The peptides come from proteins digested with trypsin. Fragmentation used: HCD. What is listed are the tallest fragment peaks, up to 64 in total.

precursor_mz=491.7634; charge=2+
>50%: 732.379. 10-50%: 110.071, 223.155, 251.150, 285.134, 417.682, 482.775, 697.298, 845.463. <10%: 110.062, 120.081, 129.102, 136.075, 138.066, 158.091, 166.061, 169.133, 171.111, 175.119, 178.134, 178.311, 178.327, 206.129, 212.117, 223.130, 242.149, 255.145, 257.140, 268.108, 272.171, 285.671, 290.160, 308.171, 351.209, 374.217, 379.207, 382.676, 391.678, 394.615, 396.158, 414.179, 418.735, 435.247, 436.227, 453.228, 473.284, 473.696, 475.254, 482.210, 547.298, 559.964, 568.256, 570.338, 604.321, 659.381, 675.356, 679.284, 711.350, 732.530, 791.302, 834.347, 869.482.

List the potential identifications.
1. HLGAGGAFPR [high]

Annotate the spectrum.
imm. H at 110.071, imm. F at 120.081, y1-NH3 at 158.091, internal-LG at 171.111, y1 at 175.119, a2 at 223.155, internal-LGA at 242.149, b2 at 251.150, y2-NH3 at 255.145, y2 at 272.171, b3-H2O at 290.160, b3 at 308.171, b4 at 379.207, b5 at 436.227, y5 at 547.298, y6 at 604.321, y7 at 675.356, b8 at 711.350, y8 at 732.379, y9 at 845.463

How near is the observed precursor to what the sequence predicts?
The expected m/z is 491.7645, making the error -2.2 ppm.

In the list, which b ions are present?
b2, b3, b4, b5 and b8.